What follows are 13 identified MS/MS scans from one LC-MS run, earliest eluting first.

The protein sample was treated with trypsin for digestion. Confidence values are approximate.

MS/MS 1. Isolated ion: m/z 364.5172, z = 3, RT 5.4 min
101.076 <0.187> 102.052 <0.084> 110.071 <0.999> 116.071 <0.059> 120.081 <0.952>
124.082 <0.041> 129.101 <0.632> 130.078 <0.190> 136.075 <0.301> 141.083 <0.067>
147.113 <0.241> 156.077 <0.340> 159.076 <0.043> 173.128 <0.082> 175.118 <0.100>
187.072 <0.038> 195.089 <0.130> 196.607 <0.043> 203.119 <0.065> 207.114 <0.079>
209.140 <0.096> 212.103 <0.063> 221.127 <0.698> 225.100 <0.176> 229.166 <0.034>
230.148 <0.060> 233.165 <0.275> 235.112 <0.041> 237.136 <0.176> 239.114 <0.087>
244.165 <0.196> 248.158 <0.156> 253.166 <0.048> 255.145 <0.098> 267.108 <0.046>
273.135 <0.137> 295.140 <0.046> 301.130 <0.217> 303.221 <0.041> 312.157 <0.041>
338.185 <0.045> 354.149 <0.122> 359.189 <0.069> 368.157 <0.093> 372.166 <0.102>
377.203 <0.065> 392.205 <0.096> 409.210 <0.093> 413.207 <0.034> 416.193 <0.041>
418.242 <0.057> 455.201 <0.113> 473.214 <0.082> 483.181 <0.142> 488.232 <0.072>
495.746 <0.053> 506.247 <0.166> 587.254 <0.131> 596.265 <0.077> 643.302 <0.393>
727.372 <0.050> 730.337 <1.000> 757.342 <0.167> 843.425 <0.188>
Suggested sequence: TFISHEETK
Estimated confidence: firm
Molecular formula: C48H74N12O17
Calculated mass: 1090.5295 Da
Bonds covered: 8 of 8
Order not shown by the fragments: none
Fragment matches:
y6+: 730.34
imm. H: 110.07
imm. F: 120.08
a2+: 221.13
y1-H2O+: 129.10
y5+: 643.30
y1+: 147.11
y7+: 843.43
int. SH: 225.10
y4+: 506.25
y2+: 248.16
int. SHEE: 483.18
int. HE-CO: 239.11
b8++: 473.21
y4-H2O+: 488.23
y3-H2O+: 359.19
y3+: 377.20
y2-H2O+: 230.15
y2-NH3++: 116.07
y8++: 495.75
int. HE: 267.11
y7-H2O++: 413.21

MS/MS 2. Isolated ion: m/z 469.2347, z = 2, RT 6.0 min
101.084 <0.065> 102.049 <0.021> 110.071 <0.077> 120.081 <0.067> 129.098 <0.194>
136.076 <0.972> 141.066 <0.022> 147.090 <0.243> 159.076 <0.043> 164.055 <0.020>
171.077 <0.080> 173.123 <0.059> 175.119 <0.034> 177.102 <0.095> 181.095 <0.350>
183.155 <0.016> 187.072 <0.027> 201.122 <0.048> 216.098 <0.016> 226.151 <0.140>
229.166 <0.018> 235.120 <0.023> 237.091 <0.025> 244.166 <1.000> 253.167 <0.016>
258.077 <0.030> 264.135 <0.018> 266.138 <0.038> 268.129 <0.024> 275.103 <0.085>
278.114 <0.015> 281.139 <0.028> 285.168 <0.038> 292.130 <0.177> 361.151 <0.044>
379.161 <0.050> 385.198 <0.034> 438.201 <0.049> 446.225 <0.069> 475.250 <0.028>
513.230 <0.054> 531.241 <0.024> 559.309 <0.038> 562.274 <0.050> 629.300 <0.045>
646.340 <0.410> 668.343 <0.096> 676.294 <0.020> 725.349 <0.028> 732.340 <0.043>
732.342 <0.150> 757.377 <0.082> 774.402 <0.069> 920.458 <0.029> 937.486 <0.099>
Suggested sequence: YQSLSDPK
Estimated confidence: firm
Molecular formula: C41H64N10O15
Calculated mass: 936.4553 Da
Bonds covered: 5 of 7
Order not shown by the fragments: S5-D6, P7-K8
Fragment matches:
y2+: 244.17
imm. Y: 136.08
y6+: 646.34
b2+: 292.13
b2-NH3+: 275.10
y7-NH3+: 757.38
y4+: 446.23
y7+: 774.40
b3+: 379.16
int. SL: 201.12
b3-H2O+: 361.15
y5+: 559.31
b6-H2O+: 676.29
a2+: 264.14
int. QS: 216.10

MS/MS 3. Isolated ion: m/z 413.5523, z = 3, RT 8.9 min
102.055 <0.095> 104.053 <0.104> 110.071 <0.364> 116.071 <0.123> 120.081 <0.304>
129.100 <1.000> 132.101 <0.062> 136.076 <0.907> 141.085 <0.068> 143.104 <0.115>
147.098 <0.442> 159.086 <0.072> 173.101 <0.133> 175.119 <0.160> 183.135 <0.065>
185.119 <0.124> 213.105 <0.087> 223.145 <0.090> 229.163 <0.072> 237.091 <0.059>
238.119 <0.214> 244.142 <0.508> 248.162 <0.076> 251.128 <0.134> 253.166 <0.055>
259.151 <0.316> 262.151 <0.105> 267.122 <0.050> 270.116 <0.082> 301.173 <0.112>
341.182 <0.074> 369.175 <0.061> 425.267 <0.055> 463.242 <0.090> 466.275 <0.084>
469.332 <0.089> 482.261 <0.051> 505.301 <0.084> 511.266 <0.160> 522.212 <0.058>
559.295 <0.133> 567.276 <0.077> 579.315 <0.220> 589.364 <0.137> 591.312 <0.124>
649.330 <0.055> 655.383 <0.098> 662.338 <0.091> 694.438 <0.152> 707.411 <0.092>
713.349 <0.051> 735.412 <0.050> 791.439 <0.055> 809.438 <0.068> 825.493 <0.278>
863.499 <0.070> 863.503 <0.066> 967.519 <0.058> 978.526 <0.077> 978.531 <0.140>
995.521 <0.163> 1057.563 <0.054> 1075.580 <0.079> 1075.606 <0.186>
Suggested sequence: YPDGVKPTSFK
Estimated confidence: firm
Molecular formula: C58H87N13O17
Calculated mass: 1237.6343 Da
Bonds covered: 6 of 10
Order not shown by the fragments: G4-V5, T8-K11
Fragment matches:
imm. Y: 136.08
imm. F: 120.08
y5+: 579.32
y6+: 707.41
y10+: 1075.58
y9+: 978.53
y8+: 863.50
y10-H2O+: 1057.56
y4+: 482.26

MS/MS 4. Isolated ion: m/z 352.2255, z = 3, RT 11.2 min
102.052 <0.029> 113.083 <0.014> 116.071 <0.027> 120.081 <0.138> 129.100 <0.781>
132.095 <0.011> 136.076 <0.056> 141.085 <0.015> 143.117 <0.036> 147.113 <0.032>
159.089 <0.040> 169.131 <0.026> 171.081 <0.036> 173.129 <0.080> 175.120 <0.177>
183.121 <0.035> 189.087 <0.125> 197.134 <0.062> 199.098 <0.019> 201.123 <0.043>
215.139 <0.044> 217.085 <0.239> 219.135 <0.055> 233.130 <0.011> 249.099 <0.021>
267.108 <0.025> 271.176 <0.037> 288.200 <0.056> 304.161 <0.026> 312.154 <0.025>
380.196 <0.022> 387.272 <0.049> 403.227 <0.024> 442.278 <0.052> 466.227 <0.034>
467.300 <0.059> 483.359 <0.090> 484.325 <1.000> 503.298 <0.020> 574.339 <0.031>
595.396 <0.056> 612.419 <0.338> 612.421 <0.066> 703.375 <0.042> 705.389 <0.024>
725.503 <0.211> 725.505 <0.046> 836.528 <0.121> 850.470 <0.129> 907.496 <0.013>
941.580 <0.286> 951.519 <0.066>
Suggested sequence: LSEIKPVIR
Estimated confidence: firm
Molecular formula: C48H87N13O13
Calculated mass: 1053.6546 Da
Bonds covered: 8 of 8
Order not shown by the fragments: none
Fragment matches:
y4+: 484.33
y5+: 612.42
y8+: 941.58
y6+: 725.50
y1+: 175.12
y7-H2O+: 836.53
a2+: 173.13
y4-NH3+: 467.30
y2+: 288.20
y5-NH3+: 595.40
y3+: 387.27
b2+: 201.12
y2-NH3+: 271.18
b3-H2O+: 312.15

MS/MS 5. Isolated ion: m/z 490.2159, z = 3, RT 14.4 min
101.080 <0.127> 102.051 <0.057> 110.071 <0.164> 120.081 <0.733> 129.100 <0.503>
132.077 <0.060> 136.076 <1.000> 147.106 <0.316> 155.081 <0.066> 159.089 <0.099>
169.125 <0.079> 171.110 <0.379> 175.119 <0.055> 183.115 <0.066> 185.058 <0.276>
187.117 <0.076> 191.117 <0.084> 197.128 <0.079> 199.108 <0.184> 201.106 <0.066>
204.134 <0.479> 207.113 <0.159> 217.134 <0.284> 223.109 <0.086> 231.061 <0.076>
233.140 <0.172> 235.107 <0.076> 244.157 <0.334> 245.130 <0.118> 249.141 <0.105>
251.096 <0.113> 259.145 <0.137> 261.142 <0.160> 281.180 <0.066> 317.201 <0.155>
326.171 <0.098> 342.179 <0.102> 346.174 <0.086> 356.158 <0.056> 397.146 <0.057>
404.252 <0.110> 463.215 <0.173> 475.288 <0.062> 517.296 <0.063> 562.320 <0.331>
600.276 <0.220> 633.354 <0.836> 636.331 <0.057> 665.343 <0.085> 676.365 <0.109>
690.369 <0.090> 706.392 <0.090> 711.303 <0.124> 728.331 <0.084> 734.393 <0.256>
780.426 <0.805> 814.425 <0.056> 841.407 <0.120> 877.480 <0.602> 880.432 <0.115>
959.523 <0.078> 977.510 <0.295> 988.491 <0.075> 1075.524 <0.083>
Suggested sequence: DDYSFIQHGSDGK
Estimated confidence: firm
Molecular formula: C63H89N17O24
Calculated mass: 1467.6266 Da
Bonds covered: 8 of 12
Order not shown by the fragments: G9-D11, G12-K13
Fragment matches:
imm. Y: 136.08
imm. F: 120.08
y2+: 204.13
y6+: 600.28
y5+: 463.22
imm. H: 110.07
y7-NH3+: 711.30
y8+: 841.41
y5-H2O++: 223.11
y7+: 728.33
y10+: 1075.52
b2+: 231.06
y9+: 988.49
int. HGSD: 397.15
y7-NH3++: 356.16

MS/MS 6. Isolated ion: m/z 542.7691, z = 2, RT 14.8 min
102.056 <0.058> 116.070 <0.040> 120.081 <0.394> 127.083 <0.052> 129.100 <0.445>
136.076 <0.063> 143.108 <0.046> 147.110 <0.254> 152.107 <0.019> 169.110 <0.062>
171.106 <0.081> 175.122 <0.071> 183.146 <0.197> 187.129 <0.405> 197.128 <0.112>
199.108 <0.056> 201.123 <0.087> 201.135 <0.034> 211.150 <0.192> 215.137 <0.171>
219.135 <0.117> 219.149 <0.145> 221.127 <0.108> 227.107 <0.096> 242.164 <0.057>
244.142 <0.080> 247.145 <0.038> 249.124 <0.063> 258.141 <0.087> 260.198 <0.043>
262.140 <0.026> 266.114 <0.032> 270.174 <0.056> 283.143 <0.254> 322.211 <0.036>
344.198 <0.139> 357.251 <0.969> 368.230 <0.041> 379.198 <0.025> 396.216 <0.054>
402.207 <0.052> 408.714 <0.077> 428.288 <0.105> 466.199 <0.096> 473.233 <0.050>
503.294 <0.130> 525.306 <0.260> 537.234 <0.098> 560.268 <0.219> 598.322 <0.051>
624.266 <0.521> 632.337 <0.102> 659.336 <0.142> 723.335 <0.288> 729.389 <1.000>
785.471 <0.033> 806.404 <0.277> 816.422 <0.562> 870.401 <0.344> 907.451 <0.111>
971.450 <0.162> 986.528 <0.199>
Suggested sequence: ITFVSAGM(ox)DK
Estimated confidence: firm
Molecular formula: C47H77N11O16S
Calculated mass: 1083.5270 Da
Bonds covered: 8 of 9
Order not shown by the fragments: G7-M8
Fragment matches:
y6+: 624.27
imm. F: 120.08
y8+: 870.40
y7+: 723.34
y8-CH4SO+: 806.40
y1+: 147.11
y6-CH4SO+: 560.27
b2+: 215.14
y9+: 971.45
y7-CH4SO+: 659.34
b3-H2O+: 344.20
b2-H2O+: 197.13
y9-CH4SO+: 907.45
y5+: 537.23
y4+: 466.20
y5-CH4SO+: 473.23
y2+: 262.14
Probably mixed in: VGISPETINR, 2+, precursor 543.30. Ions: y4+ 503.29, y5+ 632.34, y6+ 729.39, y7+ 816.42, y9+ 986.53

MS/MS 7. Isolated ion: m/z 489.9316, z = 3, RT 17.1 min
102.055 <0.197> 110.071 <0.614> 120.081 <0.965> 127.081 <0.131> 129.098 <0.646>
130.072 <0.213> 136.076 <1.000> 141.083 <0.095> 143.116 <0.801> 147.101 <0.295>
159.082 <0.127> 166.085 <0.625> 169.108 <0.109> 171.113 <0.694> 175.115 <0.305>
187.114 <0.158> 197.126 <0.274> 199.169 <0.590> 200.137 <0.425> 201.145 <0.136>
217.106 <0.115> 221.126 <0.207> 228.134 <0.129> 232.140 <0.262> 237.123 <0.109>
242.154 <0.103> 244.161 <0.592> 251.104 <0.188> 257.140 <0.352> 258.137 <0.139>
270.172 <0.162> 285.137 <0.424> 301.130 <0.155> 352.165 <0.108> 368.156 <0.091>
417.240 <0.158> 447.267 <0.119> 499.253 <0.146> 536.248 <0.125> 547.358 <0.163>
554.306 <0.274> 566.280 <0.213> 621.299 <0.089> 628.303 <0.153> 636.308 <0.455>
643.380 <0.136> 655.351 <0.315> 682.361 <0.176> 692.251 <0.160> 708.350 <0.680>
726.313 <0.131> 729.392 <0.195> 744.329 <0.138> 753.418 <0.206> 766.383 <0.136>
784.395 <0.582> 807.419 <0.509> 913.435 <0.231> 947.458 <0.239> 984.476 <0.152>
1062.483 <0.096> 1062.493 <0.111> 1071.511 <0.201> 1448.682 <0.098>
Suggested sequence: LIGLSAEGVESHQK
Estimated confidence: good
Molecular formula: C63H106N18O22
Calculated mass: 1466.7729 Da
Bonds covered: 7 of 13
Order not shown by the fragments: G3-L4, G8-V9, S11-K14
Fragment matches:
imm. H: 110.07
y7+: 784.40
y8+: 913.44
y10+: 1071.51
imm. E: 102.06
y5+: 628.30
y9+: 984.48
y4+: 499.25
y7-H2O+: 766.38
y10++: 536.25
y12++: 621.30
Probably mixed in: QLYDYETHLER, 3+, precursor 489.57. Ions: y4+ 554.31, y5+ 655.35, y7+ 947.46, y8+ 1062.48

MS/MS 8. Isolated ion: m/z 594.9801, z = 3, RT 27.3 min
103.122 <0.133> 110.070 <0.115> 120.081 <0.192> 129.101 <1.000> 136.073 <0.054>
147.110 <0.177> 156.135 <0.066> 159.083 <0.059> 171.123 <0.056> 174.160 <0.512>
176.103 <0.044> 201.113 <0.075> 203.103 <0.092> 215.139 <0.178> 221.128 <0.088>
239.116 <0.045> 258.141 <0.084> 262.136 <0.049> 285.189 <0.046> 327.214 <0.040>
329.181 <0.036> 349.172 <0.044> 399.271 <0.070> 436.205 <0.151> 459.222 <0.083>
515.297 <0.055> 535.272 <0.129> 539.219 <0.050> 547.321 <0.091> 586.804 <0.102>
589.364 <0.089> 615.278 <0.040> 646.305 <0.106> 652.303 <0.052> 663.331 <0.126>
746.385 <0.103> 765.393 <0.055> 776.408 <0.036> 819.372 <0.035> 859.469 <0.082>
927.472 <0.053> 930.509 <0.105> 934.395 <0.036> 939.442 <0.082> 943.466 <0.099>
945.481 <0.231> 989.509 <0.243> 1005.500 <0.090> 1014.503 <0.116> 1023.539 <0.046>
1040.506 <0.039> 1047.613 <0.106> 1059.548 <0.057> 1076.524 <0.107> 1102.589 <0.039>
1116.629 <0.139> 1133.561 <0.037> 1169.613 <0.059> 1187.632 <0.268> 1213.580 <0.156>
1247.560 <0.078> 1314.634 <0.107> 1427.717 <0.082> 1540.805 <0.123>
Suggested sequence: ELLLTHANDIQVSSDK
Estimated confidence: firm
Molecular formula: C76H127N21O28
Calculated mass: 1781.9159 Da
Bonds covered: 11 of 15
Order not shown by the fragments: E1-L2, A7-D9, D15-K16
Fragment matches:
y1-H2O+: 129.10
b9-H2O+: 989.51
a2+: 215.14
y11+: 1213.58
y4+: 436.21
y5+: 535.27
y6+: 663.33
y14+: 1540.81
imm. H: 110.07
y12+: 1314.63
y10+: 1076.52
y6-NH3+: 646.31
y13+: 1427.72
y2+: 262.14
y3+: 349.17
b10-H2O+: 1102.59
y7+: 776.41

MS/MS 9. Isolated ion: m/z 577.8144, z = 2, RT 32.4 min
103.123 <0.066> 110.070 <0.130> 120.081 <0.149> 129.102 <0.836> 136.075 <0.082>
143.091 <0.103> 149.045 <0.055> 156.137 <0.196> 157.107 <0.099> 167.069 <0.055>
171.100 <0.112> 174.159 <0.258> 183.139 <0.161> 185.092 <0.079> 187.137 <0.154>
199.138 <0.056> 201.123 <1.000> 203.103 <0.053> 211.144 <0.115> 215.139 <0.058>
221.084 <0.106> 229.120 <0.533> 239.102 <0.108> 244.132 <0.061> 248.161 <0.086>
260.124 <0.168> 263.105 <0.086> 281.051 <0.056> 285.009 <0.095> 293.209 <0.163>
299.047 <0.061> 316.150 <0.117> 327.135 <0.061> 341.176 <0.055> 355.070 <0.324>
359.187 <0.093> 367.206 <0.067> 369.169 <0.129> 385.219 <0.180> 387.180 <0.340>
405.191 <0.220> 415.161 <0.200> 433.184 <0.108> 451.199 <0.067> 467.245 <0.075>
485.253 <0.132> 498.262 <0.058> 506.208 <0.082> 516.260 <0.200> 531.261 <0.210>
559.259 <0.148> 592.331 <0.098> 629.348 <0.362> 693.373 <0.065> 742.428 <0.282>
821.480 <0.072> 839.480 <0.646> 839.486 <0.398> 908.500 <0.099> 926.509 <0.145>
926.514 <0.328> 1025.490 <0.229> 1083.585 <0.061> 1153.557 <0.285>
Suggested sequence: DLSPLLMHTK
Estimated confidence: firm
Molecular formula: C51H87N13O15S
Calculated mass: 1153.6165 Da
Bonds covered: 7 of 9
Order not shown by the fragments: D1-L2, T9-K10
Fragment matches:
a2+: 201.12
y1-H2O+: 129.10
y7+: 839.48
b2+: 229.12
y5+: 629.35
y8+: 926.51
y6+: 742.43
y4+: 516.26
y3+: 385.22
imm. H: 110.07
b3+: 316.15
y8-H2O+: 908.50
int. PLLMH: 592.33
y2+: 248.16
y3-H2O+: 367.21
int. PLLMHT: 693.37

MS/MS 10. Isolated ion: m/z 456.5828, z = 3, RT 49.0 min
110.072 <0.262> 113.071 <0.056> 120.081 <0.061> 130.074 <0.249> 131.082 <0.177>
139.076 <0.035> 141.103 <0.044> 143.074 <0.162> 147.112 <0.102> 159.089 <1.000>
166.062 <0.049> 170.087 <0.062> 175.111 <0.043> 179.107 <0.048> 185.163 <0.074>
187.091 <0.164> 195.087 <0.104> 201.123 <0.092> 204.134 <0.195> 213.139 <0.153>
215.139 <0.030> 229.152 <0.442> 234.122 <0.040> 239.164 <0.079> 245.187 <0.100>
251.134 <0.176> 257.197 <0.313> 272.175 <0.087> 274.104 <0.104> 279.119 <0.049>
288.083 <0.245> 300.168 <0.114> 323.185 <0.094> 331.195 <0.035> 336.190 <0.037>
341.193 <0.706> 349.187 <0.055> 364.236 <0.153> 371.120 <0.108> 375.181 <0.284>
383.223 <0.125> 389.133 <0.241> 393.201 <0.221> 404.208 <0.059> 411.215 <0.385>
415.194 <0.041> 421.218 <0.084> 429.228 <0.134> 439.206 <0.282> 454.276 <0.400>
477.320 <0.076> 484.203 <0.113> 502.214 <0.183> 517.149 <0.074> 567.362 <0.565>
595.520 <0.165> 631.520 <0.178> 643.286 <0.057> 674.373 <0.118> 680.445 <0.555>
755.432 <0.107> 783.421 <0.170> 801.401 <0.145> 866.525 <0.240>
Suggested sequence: TGDDLWLIIHGK
Estimated confidence: firm
Molecular formula: C63H98N16O18
Calculated mass: 1366.7245 Da
Bonds covered: 9 of 11
Order not shown by the fragments: T1-D3
Fragment matches:
imm. W: 159.09
y3+: 341.19
y5+: 567.36
y6+: 680.45
y4+: 454.28
imm. H: 110.07
int. GDD: 288.08
b4+: 389.13
y7+: 866.53
y2+: 204.13
b5+: 502.21
a2+: 131.08
int. IIH: 364.24
int. LW: 300.17
b5-H2O+: 484.20
b4-H2O+: 371.12
b3+: 274.10
int. HG: 195.09
y1+: 147.11
y3-H2O+: 323.19
int. LW-CO: 272.18
int. LIIH: 477.32

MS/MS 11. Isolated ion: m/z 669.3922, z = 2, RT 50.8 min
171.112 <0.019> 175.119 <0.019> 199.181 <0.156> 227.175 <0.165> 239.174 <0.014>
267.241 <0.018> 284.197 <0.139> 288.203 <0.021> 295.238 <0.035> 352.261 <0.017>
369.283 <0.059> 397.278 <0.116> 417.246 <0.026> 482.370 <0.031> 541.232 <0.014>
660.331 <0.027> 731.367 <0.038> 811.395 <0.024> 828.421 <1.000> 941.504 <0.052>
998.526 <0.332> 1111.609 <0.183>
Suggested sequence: LLIGLPAQDELR
Estimated confidence: firm
Molecular formula: C60H104N16O18
Calculated mass: 1336.7715 Da
Bonds covered: 9 of 11
Order not shown by the fragments: Q8-D9
Fragment matches:
y7+: 828.42
y9+: 998.53
y10+: 1111.61
b2+: 227.18
a2+: 199.18
int. LIG: 284.20
b4+: 397.28
a4+: 369.28
y8+: 941.50
y6+: 731.37
y5+: 660.33
y3+: 417.25
y7-NH3+: 811.40
y2+: 288.20
y1+: 175.12
int. IG: 171.11

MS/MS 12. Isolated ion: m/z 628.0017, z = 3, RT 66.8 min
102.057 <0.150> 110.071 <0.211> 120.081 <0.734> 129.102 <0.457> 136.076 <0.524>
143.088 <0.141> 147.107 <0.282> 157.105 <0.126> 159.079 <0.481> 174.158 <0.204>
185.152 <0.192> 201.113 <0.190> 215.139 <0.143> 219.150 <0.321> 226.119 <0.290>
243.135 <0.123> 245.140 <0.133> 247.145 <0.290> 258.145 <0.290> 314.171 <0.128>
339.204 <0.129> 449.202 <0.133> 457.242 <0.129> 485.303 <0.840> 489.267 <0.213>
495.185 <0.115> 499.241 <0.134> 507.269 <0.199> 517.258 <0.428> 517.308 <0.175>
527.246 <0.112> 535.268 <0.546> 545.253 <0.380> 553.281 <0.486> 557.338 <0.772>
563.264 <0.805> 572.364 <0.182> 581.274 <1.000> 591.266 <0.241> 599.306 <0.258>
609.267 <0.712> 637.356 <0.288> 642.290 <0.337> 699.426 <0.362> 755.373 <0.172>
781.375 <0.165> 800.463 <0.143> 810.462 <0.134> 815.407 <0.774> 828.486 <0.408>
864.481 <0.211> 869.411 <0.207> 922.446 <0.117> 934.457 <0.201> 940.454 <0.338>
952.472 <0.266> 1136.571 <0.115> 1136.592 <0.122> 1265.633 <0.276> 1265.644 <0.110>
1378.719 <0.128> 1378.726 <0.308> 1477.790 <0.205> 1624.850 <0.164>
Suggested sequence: TGVFVIEALHPFNFYK
Estimated confidence: firm
Molecular formula: C93H132N20O22
Calculated mass: 1880.9825 Da
Bonds covered: 9 of 15
Order not shown by the fragments: T1-G2, A8-L9, P11-N13, F14-K16
Fragment matches:
y6+: 815.41
imm. F: 120.08
imm. Y: 136.08
y4-H2O+: 553.28
b2+: 159.08
y1-H2O+: 129.10
b3+: 258.15
y10+: 1265.63
y7+: 952.47
imm. H: 110.07
y12+: 1477.79
y13+: 1624.85
imm. E: 102.06
y3+: 457.24
int. IEA: 314.17
y11+: 1378.72
y9+: 1136.59

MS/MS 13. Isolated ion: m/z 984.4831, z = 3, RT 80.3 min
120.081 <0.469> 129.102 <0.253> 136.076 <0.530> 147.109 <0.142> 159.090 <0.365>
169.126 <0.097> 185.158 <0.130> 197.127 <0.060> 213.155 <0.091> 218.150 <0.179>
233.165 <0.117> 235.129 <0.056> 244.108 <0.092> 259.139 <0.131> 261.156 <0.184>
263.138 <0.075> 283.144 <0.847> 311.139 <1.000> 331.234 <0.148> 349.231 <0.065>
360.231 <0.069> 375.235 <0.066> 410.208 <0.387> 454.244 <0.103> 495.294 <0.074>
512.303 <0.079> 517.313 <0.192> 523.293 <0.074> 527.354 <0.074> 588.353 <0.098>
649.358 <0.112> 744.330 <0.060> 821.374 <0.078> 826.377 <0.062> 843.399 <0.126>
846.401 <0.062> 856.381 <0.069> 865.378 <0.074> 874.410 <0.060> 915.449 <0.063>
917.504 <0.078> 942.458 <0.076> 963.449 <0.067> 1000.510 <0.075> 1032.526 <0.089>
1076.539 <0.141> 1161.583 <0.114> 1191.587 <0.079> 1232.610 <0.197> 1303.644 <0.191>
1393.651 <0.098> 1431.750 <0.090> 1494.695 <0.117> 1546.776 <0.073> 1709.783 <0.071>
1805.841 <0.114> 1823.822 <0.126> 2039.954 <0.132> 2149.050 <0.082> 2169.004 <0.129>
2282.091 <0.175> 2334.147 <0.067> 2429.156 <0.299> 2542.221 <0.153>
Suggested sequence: FYVIFLENTDYDKAAEDESLAWLAK
Estimated confidence: firm
Molecular formula: C138H199N29O43
Calculated mass: 2950.4277 Da
Bonds covered: 18 of 24
Order not shown by the fragments: F1-Y2, T9-Y11, E18-L20, A24-K25
Fragment matches:
b2+: 311.14
a2+: 283.14
imm. Y: 136.08
imm. F: 120.08
b3+: 410.21
imm. W: 159.09
y21+: 2429.16
y1-H2O+: 129.10
y11+: 1232.61
y4+: 517.31
y12+: 1303.64
y2+: 218.15
y20+: 2282.09
y22+: 2542.22
y3+: 331.23
y18+: 2039.95
y19+: 2169.00
y10+: 1161.58
y5+: 588.35
y13+: 1431.75
y9+: 1032.53
y8+: 917.50
int. YV: 263.14
a4+: 495.29
b4+: 523.29
y14+: 1546.78
int. VIF: 360.23
y17++: 963.45